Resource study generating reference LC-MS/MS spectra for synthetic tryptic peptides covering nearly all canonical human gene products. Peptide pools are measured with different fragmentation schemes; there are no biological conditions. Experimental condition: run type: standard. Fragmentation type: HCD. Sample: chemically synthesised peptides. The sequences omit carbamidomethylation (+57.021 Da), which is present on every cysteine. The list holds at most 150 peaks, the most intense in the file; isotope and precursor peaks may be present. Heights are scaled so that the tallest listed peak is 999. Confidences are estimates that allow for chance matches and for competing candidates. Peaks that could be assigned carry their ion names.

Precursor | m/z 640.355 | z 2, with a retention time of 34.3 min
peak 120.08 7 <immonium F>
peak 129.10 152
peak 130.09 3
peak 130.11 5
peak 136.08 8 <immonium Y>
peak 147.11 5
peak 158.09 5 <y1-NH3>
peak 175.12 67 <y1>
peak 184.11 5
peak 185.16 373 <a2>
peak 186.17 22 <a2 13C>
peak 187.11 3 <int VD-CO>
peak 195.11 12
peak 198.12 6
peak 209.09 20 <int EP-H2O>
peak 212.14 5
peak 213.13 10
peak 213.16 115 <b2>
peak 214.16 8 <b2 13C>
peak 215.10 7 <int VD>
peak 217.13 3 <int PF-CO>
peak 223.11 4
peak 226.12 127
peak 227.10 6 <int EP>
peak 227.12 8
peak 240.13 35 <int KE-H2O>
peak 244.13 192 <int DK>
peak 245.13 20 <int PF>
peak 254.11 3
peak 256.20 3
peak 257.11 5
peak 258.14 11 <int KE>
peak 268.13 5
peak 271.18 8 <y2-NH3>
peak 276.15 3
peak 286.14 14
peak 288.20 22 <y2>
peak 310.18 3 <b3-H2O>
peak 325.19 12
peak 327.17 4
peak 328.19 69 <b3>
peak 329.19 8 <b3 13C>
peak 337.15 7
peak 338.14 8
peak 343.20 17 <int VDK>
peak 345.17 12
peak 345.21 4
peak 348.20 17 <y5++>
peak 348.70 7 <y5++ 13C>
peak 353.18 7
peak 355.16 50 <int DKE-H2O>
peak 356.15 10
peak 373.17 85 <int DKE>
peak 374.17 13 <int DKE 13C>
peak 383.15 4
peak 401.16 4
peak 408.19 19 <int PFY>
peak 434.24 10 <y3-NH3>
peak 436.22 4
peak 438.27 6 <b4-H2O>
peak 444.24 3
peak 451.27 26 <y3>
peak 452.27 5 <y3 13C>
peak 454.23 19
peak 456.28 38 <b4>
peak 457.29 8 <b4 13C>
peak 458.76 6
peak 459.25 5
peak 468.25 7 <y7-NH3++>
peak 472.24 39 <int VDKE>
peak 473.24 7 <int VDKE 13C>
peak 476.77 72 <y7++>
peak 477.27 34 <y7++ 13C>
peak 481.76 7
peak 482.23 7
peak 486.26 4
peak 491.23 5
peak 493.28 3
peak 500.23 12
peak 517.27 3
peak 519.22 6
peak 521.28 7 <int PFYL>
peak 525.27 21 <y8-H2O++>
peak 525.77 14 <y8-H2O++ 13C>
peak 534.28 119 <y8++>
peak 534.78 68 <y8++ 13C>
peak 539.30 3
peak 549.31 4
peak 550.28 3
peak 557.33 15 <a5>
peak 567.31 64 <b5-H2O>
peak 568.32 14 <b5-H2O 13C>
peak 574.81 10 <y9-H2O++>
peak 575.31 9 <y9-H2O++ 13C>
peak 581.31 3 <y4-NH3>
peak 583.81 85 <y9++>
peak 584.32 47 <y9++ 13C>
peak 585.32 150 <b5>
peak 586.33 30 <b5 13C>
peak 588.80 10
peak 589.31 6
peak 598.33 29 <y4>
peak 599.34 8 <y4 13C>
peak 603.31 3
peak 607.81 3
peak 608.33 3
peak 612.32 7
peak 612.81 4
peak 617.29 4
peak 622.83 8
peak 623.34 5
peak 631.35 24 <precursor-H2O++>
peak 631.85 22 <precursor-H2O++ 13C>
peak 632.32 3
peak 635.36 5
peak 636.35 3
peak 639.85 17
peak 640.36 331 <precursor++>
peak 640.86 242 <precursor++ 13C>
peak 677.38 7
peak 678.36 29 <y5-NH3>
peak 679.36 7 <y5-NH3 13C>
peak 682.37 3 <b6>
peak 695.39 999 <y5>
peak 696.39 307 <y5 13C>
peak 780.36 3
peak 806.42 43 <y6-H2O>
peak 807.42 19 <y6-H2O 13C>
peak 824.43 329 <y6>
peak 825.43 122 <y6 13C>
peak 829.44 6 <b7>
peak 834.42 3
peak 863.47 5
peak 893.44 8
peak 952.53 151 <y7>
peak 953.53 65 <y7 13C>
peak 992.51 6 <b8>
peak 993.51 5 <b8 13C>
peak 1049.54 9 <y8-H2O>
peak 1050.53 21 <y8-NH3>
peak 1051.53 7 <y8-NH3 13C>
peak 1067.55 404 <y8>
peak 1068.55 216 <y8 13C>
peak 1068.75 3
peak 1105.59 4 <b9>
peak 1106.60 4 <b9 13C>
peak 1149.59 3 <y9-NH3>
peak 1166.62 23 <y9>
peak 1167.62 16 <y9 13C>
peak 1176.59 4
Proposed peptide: LVDKEPFYLR, almost certain
PTMs: none | Matched intensity: 89% | Measured neutral mass: 1278.695 Da | Residues whose order the peaks leave open: none